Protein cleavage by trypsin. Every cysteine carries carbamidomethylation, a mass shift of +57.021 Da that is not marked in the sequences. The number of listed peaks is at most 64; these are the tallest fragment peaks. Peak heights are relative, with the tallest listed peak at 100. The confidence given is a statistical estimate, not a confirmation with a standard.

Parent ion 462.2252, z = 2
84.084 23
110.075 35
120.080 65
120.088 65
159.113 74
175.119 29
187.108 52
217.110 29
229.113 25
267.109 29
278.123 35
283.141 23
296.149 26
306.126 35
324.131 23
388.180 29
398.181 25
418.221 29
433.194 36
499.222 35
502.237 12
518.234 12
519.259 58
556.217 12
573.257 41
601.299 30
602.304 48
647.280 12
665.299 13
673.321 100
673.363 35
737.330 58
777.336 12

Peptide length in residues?
8 residues.

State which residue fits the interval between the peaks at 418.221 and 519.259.
The spacing comes out at 101.038. That corresponds to threonine (T), residue mass 101.048.

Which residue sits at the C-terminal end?
That is arginine (R).

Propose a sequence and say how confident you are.
SVAM[Oxidation]TGWR (near certain)

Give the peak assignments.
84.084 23 ?
110.075 35 ?
120.080 65 ?
120.088 65 ?
159.113 74 a2
175.119 29 y1
187.108 52 b2
217.110 29 ?
229.113 25 ?
267.109 29 ?
278.123 35 ?
283.141 23 ?
296.149 26 ?
306.126 35 ?
324.131 23 ?
388.180 29 ?
398.181 25 ?
418.221 29 y3
433.194 36 ?
499.222 35 ?
502.237 12 y4-NH3
518.234 12 ?
519.259 58 y4
556.217 12 ?
573.257 41 ?
601.299 30 ?
602.304 48 y5-CH4SO
647.280 12 ?
665.299 13 ?
673.321 100 ?
673.363 35 ?
737.330 58 y6
777.336 12 ?

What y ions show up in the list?
y1, y3, y4 and y6.

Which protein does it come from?
Aminotransferase (HPATCC43504_00870, A0AAD1DEH0, Helicobacter pylori), residues 237 to 244; it is shared, with other genes numbering 35.

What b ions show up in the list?
b2.